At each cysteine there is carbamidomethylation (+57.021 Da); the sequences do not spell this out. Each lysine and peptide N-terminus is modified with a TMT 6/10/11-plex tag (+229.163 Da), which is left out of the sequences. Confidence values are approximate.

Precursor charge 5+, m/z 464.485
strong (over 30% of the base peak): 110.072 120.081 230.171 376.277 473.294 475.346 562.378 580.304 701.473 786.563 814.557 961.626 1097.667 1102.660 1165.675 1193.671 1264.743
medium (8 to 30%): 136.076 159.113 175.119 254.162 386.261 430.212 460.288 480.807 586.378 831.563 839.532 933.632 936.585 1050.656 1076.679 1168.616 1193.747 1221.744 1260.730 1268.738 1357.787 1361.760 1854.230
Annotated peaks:
- y1+ +R, 175.12
- y5+, 831.56
- y6++ +E, 480.81
- y7+ +H, 1097.67
- y8+ +Y, 1260.73
- y9+ +P, 1357.79
- b2+ +KN, 701.47
- b3+ +I, 814.56
- b4+ +F, 961.63
- b6+ +PY, 1221.74
- a3+, 786.56
- a4+, 933.63
- a6+, 1193.75
- Imm-H, 110.07
- Imm-F, 120.08
- Imm-Y, 136.08
- whole tag, 230.17
Shortlist: {"KNIFPYHEVTVKR": "99%"}
Molecular formula: C100[13C]12H179N24[15N]3O25
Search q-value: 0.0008
Precursor neutral mass: 2317.389 Da
Order not fixed by the main ion series: K1-N2, V9-K12

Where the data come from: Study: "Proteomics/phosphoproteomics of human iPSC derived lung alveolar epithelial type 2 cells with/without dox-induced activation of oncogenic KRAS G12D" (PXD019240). Species of origin: Homo sapiens. Tryptic digestion, TMT 10-plex labelling of eight samples, pooling, basic reversed-phase HPLC into 12 fractions; each fraction analysed directly for proteome and after phosphopeptide enrichment; HCD on Q Exactive HF-X; MaxQuant/Andromeda peak lists. Recorded for this sample: strain: iPSC line with NKX2-1 GFP and SFTPC tdTomato reporters; material: iPSC-derived alveolar epithelial type 2 cells; genotype: doxycycline-inducible KRAS G12D in AAVS1; extract: whole proteome; tmt mix: doxycycline vs vehicle. Proteolysis was carried out with trypsin. Acquisition was done on Q Exactive HF-X. Note that fragments of known charge are reported as if singly charged.